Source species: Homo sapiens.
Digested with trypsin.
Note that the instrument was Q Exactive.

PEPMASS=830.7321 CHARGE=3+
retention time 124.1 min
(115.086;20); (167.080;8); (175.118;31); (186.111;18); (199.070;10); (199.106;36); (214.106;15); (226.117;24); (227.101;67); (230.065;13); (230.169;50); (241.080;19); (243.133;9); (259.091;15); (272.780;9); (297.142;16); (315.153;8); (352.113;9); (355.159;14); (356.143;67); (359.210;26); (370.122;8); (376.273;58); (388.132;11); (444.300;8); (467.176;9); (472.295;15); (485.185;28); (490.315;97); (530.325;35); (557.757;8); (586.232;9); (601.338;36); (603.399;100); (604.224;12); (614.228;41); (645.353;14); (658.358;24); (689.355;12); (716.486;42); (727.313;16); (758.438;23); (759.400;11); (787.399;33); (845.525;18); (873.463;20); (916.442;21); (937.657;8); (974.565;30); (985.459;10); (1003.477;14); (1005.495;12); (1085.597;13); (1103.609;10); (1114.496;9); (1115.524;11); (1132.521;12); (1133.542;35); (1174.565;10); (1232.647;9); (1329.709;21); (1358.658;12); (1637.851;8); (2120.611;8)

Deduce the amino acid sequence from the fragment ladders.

The neutral mass is 2489.174 Da for the 3+ precursor at m/z 830.7321.

The y series goes from the C-terminus, and its starting value is water plus a proton (19.018):
y1 175.118: +156.100 = R
y? 530.325: +355.207 = unidentified residues
y? 645.353: +115.028 = D
y? 758.438: +113.085 = L/I
y? 873.463: +115.025 = D
y? 1133.542: +260.079 = a gap that fits E + M (order open)
y? 1358.658: +225.116 = a gap that fits P + Q (order open)
Step from the final y ion to the whole peptide (MH+): 1131.52 = unidentified residues

We read the b series from the N-terminus, starting from a proton (1.007):
b1 359.210: +358.203 = E with the terminal +229.16
b2 472.295: +113.085 = L/I
b3 601.338: +129.043 = E
b4 658.358: +57.020 = G
b5 787.399: +129.041 = E
b6 916.442: +129.043 = E
b7 1003.477: +87.035 = S
b8 1132.521: +129.044 = E

So far the sequence reads (tmt)-ELEGEESE[gap 225.116][gap 260.079]DLD[gap 355.207]R, with masses in place of the unread parts. L = Leu or Ile.

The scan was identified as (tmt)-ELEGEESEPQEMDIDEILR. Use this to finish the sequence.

PQ accounts for the 225.116 gap (calc. 225.111).
EM accounts for the 260.079 gap (calc. 260.083).
EIL accounts for the 355.207 gap (calc. 355.211).
Total: 2489.168 Da calculated, 2489.174 Da from the precursor.

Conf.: 99%
Assigned peaks:
mz,ion
175.12,y1
530.33,y4
645.35,y5
758.44,y6
873.46,y7
1133.54,y9
1358.66,y11
359.21,b1
472.30,b2
601.34,b3
658.36,b4
787.40,b5
916.44,b6
1003.48,b7
1132.52,b8
1115.52,y9-H2O
985.46,b7-H2O
1114.50,b8-H2O
444.30,a2
759.40,a5
355.16,int(EPQ)
230.17,intact tag